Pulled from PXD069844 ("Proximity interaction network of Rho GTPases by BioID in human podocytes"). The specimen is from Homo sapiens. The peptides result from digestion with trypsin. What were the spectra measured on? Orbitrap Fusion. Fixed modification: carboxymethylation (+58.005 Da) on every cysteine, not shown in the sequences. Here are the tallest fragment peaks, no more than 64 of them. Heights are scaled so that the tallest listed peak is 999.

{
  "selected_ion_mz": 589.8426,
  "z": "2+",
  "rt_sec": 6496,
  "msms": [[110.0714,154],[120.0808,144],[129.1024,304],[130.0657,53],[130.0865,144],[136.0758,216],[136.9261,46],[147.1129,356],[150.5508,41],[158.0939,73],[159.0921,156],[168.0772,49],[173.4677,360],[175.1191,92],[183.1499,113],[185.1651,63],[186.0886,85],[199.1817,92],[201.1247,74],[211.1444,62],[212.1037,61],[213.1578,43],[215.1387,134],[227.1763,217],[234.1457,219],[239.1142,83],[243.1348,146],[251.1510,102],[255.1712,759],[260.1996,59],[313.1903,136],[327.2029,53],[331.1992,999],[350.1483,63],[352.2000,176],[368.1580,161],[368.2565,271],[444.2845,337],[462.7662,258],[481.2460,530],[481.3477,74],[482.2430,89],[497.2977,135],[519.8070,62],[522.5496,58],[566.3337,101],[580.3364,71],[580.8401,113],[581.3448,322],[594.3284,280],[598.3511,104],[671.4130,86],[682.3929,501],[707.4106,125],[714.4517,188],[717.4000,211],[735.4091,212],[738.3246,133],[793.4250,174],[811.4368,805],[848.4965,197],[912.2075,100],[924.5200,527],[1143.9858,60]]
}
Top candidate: (fo)-LLLETHLPSK (0.90)
Monoisotopic mass: 1177.6707 Da
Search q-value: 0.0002
Protein: Nucleolar protein 56 (NOP56, O00567)
Residues: 78-87
Taxon: Homo sapiens
Fragment matches: 147.1129: y1; 234.1457: y2; 331.1992: y3; 444.2845: y4; 581.3448: y5; 682.3929: y6; 811.4368: y7; 924.5200: y8; 462.7662: y8(2+); 255.1712: b2; 368.2565: b3; 497.2977: b4; 598.3511: b5; 735.4091: b6; 848.4965: b7; 129.1024: y1-H2O; 130.0865: y1-NH3; 313.1903: y3-H2O; 793.4250: y7-H2O; 580.3364: b5-H2O; 717.4000: b6-H2O; 227.1763: a2; 707.4106: a6; 580.8401: prec-H2O(2+); 183.1499: LP-CO internal; 211.1444: LP internal; 215.1387: LE-CO internal; 239.1142: TH internal; 243.1348: LE internal; 251.1510: HL internal; 350.1483: ETH-H2O internal; 352.2000: THL internal; 368.1580: ETH internal; 481.2460: LETH internal; 110.0714: immonium H